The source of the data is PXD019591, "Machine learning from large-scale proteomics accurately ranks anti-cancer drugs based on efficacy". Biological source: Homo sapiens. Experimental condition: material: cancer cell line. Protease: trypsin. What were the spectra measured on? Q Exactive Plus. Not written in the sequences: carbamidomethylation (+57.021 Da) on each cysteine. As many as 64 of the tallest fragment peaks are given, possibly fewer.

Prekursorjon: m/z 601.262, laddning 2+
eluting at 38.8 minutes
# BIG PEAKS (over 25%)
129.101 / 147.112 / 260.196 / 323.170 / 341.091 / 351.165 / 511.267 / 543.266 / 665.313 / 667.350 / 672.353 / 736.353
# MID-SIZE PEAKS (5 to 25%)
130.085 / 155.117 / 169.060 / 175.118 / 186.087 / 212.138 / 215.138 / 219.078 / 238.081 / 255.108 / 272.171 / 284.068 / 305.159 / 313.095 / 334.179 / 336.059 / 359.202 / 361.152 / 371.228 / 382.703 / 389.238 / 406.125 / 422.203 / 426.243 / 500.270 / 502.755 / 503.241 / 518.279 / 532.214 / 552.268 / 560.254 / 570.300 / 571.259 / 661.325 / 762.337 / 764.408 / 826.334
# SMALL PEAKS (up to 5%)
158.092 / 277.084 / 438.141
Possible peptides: {"QGS[Phospho]LAM[Oxidation]EELK": "99%"}
Chemical formula: C46H81N12O21PS
Monoisotopic mass: 1200.5098 Da
Share of listed intensity explained: 41%
Bond coverage: 7 of 9
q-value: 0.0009
Organism: Homo sapiens
Residues the ladder does not order: Q1-G2, S3-L4
Identified fragments: y1+ = 147.112; y2+ = 260.196; y3+ = 389.238; y4+ = 518.279; y5+ = 665.313; y6+ = 736.353; b2+ = 186.087; y1-H2O+ = 129.101; y1-NH3+ = 130.085; y3-H2O+ = 371.228; y4-H2O+ = 500.270; y6-CH4SO+ = 672.353; b2-NH3+ = 169.060; b3-H3PO4+ = 255.108; b3-NH3+ = 336.059; a2+ = 158.092; prec-H3PO4++ = 552.268; M[Oxidation]EE internal = 406.125